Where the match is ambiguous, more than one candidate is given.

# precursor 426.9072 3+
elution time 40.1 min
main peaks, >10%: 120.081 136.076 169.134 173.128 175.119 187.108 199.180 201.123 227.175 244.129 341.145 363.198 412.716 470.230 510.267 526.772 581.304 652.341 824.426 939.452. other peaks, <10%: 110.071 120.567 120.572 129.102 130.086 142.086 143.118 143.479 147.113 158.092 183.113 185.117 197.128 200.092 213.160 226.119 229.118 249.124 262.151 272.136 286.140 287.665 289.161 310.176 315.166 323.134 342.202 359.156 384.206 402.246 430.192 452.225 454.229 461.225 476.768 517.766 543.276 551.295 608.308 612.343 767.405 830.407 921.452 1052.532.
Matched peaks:
y1 +R 175.119
y2 +S 262.151
y3 +T 363.198
y4 +F 510.267
y5 +A 581.304
y6 +K[+58.0055] 767.405
y6 2+ 384.206
y7 +G 824.426
y7 2+ 412.716
y8 +D 939.452
y8 2+ 470.230
y9 +I 1052.532
y9 2+ 526.772
b2 +IL 227.175
y1-NH3 158.092
y8-H2O 2+ 461.225
y9-H2O 2+ 517.766
a2 199.180
internal ID-CO 201.123
internal ID 229.118
internal GK[+58.0055] 244.129
internal FT 249.124
internal IDG 286.140
internal GK[+58.0055]A 315.166
internal LID 342.202
internal DGK[+58.0055] 359.156
internal DGK[+58.0055]A 430.192
immonium F 120.081
Top hit: ILIDGK[+58.0055]AFTSR
Match probability: 75%
Alternatives: none of these (prob. 25%)

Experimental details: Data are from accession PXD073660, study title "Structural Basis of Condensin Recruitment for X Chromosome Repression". Origin (species): Caenorhabditis elegans. Sample details: treatment: BS3 cross-linking; dose: 0.5 mM BS3; extract: in-gel trypsin digest of cross-linked bands. Proteolysis was carried out with trypsin. For these measurements the instrument was Orbitrap Ascend.